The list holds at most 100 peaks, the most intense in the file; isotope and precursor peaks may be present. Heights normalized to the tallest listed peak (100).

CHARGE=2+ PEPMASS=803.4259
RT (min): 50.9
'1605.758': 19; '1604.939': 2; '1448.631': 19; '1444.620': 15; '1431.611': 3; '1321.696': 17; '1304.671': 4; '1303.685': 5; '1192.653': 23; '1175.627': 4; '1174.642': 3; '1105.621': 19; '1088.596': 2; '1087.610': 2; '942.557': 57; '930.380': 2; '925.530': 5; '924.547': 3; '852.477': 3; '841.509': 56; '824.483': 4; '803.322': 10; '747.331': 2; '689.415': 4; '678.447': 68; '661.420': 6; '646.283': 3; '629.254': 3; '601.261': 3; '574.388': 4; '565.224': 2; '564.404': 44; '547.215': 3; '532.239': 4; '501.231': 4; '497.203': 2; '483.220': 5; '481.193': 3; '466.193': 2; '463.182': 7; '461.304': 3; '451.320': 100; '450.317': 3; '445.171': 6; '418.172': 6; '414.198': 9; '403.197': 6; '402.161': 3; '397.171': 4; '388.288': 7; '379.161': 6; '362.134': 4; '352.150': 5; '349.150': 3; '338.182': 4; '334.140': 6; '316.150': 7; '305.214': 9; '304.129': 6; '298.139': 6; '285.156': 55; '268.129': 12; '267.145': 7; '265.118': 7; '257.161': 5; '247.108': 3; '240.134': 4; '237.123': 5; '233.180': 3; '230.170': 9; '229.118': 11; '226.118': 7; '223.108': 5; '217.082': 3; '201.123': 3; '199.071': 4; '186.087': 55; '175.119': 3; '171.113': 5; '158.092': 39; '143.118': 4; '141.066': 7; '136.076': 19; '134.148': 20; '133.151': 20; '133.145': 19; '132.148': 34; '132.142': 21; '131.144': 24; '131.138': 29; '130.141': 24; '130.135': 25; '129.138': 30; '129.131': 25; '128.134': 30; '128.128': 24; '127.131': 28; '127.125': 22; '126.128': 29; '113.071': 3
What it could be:
1. NAVESYTYNIK[TMTpro]: 99%
Error: +0.1 ppm
Intensity explained: 85%
Stretches of unproven order: N1-A2
Annotation:
451.32  y1+
678.45  y3+
942.56  y5+
841.51  y4+
285.16  b3+
186.09  b2+
564.40  y2+
158.09  a2+
132.15  tag reporter
128.13  tag reporter
129.14  tag reporter
131.14  tag reporter
126.13  tag reporter
127.13  tag reporter
130.14  tag reporter
129.13  tag reporter
128.13  tag reporter
131.14  tag reporter
130.14  tag reporter
1192.65  y7+
127.13  tag reporter
132.14  tag reporter
134.15  tag reporter
133.15  tag reporter
136.08  immonium Y
1105.62  y6+
133.15  tag reporter
1321.70  y8+
268.13  b3-NH3+
229.12  internal-VE
414.20  b4+
305.21  whole tag
316.15  internal-VES
267.15  b3-H2O+
265.12  internal-YT
334.14  internal-SYT-H2O
661.42  y3-NH3+
298.14  internal-VES-H2O
379.16  internal-TYN
1303.69  y8-H2O+
237.12  internal-YT-CO
257.16  a3+
483.22  b5-H2O+
171.11  internal-AV
352.15  internal-SYT
925.53  y5-NH3+
824.48  y4-NH3+
501.23  b5+
1175.63  y7-NH3+
1304.67  y8-NH3+
397.17  b4-NH3+
143.12  internal-AV-CO
199.07  internal-ES-H2O
924.55  y5-H2O+
1174.64  y7-H2O+
646.28  b6-H2O+
201.12  internal-VE-CO
217.08  internal-ES
481.19  internal-ESYT
247.11  internal-YT-H2O
747.33  b7-H2O+
1088.60  y6-NH3+
1087.61  y6-H2O+

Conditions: Source organism: Rattus norvegicus. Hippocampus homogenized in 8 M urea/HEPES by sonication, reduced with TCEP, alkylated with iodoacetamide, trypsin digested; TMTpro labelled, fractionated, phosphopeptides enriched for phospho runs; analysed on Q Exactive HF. Recorded for this sample: material: hippocampus; time: young adult (8 weeks old at start); tmt mix: ethanol gavage and water gavage rats; fraction: 18. Protein cleavage by trypsin. Data were collected on Q Exactive HF.